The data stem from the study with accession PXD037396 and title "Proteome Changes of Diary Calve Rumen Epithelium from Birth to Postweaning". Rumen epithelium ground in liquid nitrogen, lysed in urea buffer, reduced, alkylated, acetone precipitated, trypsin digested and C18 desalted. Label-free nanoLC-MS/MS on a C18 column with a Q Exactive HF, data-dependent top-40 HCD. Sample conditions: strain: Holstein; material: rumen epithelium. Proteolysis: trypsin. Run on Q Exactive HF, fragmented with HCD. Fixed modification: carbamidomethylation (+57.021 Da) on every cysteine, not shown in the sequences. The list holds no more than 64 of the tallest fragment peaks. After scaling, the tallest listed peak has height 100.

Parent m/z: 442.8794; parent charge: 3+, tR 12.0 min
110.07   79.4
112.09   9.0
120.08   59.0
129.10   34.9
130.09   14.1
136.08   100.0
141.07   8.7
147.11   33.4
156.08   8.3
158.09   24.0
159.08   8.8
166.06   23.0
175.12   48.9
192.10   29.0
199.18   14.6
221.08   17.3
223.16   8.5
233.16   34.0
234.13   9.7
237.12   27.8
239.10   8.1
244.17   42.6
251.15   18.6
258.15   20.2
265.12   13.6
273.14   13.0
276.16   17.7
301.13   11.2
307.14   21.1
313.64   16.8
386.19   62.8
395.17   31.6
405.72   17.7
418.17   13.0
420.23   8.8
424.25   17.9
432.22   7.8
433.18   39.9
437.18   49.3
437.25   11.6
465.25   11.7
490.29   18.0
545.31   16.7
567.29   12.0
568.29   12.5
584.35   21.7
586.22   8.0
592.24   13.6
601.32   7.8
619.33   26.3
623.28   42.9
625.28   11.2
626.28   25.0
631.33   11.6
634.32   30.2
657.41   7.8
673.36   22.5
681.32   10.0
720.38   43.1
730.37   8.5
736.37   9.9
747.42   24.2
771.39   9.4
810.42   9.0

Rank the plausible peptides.
NAEMAHQLQER, high, 99%

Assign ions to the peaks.
y1 (175.12), y3 (432.22), y4 (545.31), y5 (673.36), y6 (810.42), y6++ (405.72), a2 (158.09), Imm-H (110.07), Imm-R-NH3 (112.09)
Probable co-eluting peptide: IHDVLCK, charge 2, m/z 442.74; its peaks: y1 (147.11), b2 (251.15), y2 (307.14), y3 (420.23), b4 (465.25), y5 (634.32), y6 (771.39)